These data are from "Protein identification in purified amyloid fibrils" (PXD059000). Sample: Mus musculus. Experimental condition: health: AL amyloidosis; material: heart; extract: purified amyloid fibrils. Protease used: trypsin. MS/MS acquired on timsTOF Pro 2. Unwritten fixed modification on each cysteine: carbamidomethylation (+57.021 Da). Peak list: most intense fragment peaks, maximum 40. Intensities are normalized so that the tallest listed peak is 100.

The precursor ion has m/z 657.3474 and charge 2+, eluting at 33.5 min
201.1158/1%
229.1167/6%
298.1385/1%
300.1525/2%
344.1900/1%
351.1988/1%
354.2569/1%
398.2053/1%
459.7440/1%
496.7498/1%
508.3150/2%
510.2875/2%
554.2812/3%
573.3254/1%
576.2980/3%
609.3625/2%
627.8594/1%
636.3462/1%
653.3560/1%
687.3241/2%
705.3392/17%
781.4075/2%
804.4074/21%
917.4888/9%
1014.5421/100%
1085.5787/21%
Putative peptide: N(+0.98)LAPLVEDVQSK
P(correct): 98%
Also possible: n/a
Formula: C57H96N14O21 | Precursor mass error: -5.5 ppm | Share of listed intensity explained: 92% | Cleavages seen: 6 of 11 | Protein: Apolipoprotein A-IV (Apoa4, P06728) | Residues: 266-277 | Species: Mus musculus | Stretches of unproven order: N1-L2, D8-K12
Interpreted peaks: 229.12: b2; 300.15: b3; 344.19: y3-H2O; 510.29: b5; 554.28: int PLVED; 576.30: y5; 609.36: b6; 687.32: y6-H2O; 705.34: y6; 804.41: y7; 917.49: y8; 1014.54: y9; 1085.58: y10